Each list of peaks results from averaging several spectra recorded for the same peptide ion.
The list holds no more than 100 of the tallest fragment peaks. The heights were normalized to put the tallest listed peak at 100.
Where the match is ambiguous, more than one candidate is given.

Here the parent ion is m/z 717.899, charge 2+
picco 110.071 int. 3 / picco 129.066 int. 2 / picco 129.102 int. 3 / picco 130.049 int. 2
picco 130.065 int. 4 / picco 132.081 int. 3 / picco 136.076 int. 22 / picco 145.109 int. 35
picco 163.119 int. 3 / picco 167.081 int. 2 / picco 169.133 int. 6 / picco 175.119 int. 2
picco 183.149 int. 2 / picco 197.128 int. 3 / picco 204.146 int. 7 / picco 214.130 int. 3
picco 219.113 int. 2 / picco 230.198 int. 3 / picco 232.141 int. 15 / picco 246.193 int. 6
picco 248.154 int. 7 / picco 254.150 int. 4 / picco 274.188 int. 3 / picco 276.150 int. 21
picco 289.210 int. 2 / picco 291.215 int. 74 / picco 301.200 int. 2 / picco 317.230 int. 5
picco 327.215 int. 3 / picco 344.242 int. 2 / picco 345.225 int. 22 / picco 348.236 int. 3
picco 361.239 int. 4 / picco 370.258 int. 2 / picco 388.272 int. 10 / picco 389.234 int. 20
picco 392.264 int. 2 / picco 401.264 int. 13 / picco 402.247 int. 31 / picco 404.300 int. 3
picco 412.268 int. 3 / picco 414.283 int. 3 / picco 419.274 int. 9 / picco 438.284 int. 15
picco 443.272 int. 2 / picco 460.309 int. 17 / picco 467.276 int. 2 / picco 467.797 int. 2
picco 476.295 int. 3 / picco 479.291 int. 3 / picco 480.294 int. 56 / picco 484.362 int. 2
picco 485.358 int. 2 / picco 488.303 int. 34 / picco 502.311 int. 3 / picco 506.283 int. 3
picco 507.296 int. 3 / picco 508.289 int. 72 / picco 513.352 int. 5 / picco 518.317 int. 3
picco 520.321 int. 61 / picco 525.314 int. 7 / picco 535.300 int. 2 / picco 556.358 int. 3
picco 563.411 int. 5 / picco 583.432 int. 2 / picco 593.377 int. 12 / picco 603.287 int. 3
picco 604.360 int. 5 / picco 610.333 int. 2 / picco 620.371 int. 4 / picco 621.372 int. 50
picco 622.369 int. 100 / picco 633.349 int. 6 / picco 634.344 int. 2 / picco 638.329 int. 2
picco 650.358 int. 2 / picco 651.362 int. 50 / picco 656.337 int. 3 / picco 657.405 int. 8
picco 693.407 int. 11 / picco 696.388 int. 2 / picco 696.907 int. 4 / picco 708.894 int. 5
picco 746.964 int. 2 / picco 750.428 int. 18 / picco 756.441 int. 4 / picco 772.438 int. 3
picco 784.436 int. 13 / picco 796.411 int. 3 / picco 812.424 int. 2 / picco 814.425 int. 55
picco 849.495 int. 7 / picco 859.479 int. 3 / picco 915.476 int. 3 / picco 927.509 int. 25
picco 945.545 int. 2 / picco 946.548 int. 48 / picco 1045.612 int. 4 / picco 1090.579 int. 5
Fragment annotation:
y1	291.215
b3	508.289
y3	520.321
a3	480.294
y5	814.425
y4	651.362
b4	621.372
intact tag	145.109
y2-NH3	402.247
y6	927.509
b2	345.225
imm(Y)	136.076
b1	232.141
b5	784.436
y2-H2O	401.264
a4	593.377
y2	419.274
a1	204.146
y4-H2O	633.349
y7	1090.579
parent-H2O++	708.894
a2	317.230
a5	756.441
b6	915.476
y3-H2O	502.311
y5-H2O	796.411
y1-NH3	274.188
b2-H2O	327.215
y4-H2O isotope	634.344
Match: [iTRAQ4plex]-SLYLYMTQK[iTRAQ4plex], very high, 99%
Cleavages seen: 8 of 8

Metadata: Species: Plasmodium falciparum. The experiment used HCD for fragmentation.